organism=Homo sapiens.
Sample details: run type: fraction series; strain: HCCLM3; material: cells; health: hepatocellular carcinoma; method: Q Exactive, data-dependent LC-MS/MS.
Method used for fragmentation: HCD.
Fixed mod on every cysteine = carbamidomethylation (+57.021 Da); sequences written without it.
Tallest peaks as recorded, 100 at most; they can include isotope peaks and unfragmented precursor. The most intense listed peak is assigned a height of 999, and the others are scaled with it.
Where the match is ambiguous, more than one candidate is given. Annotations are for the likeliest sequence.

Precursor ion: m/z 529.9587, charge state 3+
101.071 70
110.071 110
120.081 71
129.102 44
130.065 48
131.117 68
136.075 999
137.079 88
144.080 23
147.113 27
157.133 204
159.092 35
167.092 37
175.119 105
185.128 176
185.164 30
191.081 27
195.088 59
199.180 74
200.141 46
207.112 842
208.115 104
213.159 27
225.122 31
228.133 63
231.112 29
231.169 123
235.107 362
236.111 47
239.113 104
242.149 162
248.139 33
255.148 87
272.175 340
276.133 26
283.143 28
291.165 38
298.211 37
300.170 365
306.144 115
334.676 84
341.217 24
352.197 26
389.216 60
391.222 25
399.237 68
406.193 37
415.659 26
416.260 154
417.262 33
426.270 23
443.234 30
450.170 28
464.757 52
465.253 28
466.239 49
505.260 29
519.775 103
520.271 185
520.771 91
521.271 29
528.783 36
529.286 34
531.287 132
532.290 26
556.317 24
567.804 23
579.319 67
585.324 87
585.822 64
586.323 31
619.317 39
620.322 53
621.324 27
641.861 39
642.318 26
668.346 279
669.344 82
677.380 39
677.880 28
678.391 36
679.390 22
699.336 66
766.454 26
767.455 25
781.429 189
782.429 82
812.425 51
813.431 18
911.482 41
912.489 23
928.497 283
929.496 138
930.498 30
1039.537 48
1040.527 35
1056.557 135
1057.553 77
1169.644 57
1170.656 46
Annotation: imm Q (101.071), imm H (110.071), imm F (120.081), imm Y (136.075), imm Y iso1 (137.079), int. AI-CO (157.133), y1+ (175.119), int. AI (185.128), a2+ (207.112), a2+ iso1 (208.115), b2+ (235.107), b2+ iso1 (236.111), int. IQ (242.149), int. QF-CO (248.139), int. QF (276.133), int. AII (298.211), b3+ (306.144), y5++ (334.676), int. IQF (389.216), y6++ (391.222), y3-NH3+ (399.237), y3+ (416.260), y3+ iso1 (417.262), int. AIIQ (426.270), y7++ (464.757), y8-H2O++ (519.775), y8-NH3++ (520.271), y8-NH3++ iso1 (520.771), y8-NH3++ iso2 (521.271), y9++ (585.324), y9++ iso1 (585.822), y9++ iso2 (586.323), y10++ (641.861), b11-NH3++ (642.318), y5+ (668.346), y5+ iso1 (669.344), y11++ (677.380), y11++ iso1 (677.880), y6+ (781.429), y6+ iso1 (782.429), y7+ (928.497), y7+ iso1 (929.496), y7+ iso2 (930.498), y8-NH3+ (1039.537), y8+ (1056.557), y8+ iso1 (1057.553), y9+ (1169.644), y9+ iso1 (1170.656)
Best hit: AYAIIQFLHDQLR
Assignment confidence: 99%
Competing matches: none close
PTMs: none; Calculated mass: 1586.8569 Da; Intensity explained: 69%; Protein match: Small glutamine-rich tetratricopeptide repeat-containing protein alpha (SGTA, O43765); Protein positions: 8-20; Species: Homo sapiens; Measured neutral mass: 1586.854 Da; Residues whose order the peaks leave open: A1-Y2, H9-D10, Q11-L12